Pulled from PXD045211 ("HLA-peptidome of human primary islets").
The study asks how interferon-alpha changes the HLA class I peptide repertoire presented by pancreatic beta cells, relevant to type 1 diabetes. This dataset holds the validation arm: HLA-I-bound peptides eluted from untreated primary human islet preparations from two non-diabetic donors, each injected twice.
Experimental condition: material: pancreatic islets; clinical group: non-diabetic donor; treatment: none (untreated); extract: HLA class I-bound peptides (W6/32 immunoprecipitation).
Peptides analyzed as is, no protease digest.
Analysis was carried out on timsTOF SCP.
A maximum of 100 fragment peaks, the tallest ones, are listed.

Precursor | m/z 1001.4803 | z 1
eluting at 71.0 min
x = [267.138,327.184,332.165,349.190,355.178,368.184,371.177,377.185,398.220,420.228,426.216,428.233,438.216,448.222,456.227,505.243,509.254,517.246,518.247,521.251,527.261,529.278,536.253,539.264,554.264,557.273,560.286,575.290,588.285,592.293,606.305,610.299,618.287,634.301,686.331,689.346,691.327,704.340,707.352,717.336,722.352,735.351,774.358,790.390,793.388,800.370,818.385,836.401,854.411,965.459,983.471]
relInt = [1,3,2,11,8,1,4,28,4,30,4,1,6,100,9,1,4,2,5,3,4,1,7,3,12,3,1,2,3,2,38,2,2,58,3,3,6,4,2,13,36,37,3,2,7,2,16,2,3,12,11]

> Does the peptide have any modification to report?
Yes (cyclisation to pyroglutamate on the N-terminus).

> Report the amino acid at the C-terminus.
F (phenylalanine).

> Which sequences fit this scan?
[Gln->pyro-Glu]-QPAPAWTTF, 99%

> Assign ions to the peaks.
mz,ion
267.138,y(2)
349.190,a(4)
355.178,int(PAW)
368.184,y(3)
377.185,b(4)
420.228,a(5)
426.216,int(APAW)
448.222,b(5)
456.227,int(PAWT)
536.253,y(4)-H2O
554.264,y(4)
557.273,int(PAWTT)
606.305,a(6)
634.301,b(6)
704.340,y(6)-H2O
707.352,a(7)
717.336,b(7)-H2O
722.352,y(6)
735.351,b(7)
793.388,y(7)
818.385,b(8)-H2O
836.401,b(8)
983.471,precursor-H2O

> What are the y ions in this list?
y2, y3, y4, y6 and y7.

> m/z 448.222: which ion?
The signal at m/z 448.222 is annotated b(5): the first 5 residues (QPAPA), charge 1+.

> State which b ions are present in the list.
b4, b5, b6, b7 and b8.

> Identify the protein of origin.
Solute carrier family 53 member 1 (XPR1, Q9UBH6), residues 227 to 235.